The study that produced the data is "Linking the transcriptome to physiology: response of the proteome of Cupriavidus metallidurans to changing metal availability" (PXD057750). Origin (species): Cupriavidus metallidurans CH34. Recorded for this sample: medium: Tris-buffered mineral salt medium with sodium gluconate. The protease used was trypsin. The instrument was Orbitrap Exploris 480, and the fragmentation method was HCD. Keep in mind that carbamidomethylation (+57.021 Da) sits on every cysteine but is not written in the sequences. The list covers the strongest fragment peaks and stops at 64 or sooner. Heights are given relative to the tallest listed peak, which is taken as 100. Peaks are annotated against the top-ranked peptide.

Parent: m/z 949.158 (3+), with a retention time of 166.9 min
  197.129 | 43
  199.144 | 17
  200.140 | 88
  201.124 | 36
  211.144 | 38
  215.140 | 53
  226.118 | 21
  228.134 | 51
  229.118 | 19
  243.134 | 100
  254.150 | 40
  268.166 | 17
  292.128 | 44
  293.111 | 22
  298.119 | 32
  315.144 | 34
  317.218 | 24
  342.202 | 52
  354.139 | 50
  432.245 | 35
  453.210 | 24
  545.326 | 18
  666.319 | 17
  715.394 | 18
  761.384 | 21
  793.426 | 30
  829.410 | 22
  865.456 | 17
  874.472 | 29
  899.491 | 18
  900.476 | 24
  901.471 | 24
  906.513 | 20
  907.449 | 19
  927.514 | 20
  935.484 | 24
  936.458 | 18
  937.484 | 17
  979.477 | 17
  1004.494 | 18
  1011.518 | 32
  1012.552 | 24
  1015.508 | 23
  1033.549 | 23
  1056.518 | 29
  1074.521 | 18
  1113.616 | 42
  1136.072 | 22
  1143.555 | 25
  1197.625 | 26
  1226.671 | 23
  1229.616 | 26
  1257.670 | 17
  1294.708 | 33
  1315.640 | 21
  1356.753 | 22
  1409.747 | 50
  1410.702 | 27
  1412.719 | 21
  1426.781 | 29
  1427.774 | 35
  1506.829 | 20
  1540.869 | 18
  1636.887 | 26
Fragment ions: y4 = 545.326 | y6 +TD = 761.384 | y7 +I = 874.472 | y8 +H = 1011.518 | y11 +GLL = 1294.708 | y12 +D = 1409.747 | y15 +GGI = 1636.887 | b2 +NI = 228.134 | a2 = 200.140
Peptide call: NITDYGAFVDLGGIDGLLHITDLAWR (90%)
Elemental formula: C130H197N33O39
Share of listed intensity explained: 19%
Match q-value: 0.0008
Source protein: 30S ribosomal protein S1 (rpsA, Q1LQG8)
Neutral mass: 2844.452 Da
Order not shown by the fragments: N1-I2, T3-L11, G12-I14, G16-L18, T21-D22, L23-R26